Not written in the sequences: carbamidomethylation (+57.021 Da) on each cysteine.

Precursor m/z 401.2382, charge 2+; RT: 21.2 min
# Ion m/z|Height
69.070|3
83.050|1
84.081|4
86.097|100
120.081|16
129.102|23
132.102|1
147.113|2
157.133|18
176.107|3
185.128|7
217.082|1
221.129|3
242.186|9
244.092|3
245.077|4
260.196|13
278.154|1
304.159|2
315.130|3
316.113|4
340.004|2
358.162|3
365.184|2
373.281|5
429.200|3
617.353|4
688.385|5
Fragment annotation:
| m/z | ion |
|---|---|
| 84.081 | immonium K-NH3 |
| 86.097 | immonium L/I |
| 132.102 | y1 |
| 157.133 | a2 |
| 185.128 | b2 |
| 217.082 | N(deam)E-CO internal |
| 242.186 | y2-H2O |
| 245.077 | N(deam)E internal |
| 260.196 | y2 |
| 316.113 | AN(deam)E internal |
| 358.162 | N(deam)EL internal |
| 373.281 | y3 |
| 429.200 | b4 |
| 617.353 | y5 |
| 688.385 | y6 |
Best hit: IAN(deam)ELKL, probable, 95%
Formula: C36H64N8O12
Calculated mass: 800.4644 Da
Precursor error: -3.1 ppm
Explained intensity: 74%
Bonds covered: 5 of 6

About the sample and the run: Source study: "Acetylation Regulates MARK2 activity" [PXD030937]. The sample material stems from Homo sapiens. MARK2-KR immunoprecipitated from transfected 293A cells, SDS-PAGE, band excised, reduced, alkylated, in-gel trypsin digested, C18 desalted; Easy nLC 1200, PepMap C18 25 cm, 60 min gradient, Q Exactive HF DDA top15 HCD; Proteome Discoverer search with phospho and acetyl variable modifications. Sample conditions: strain: 293A; material: immunopurified MARK2 gel band from transfected cells; genotype: MARK2-K82R (kinase inactive) overexpression. Proteins were proteolysed with trypsin. The instrument was Q Exactive HF, and the fragmentation method was HCD.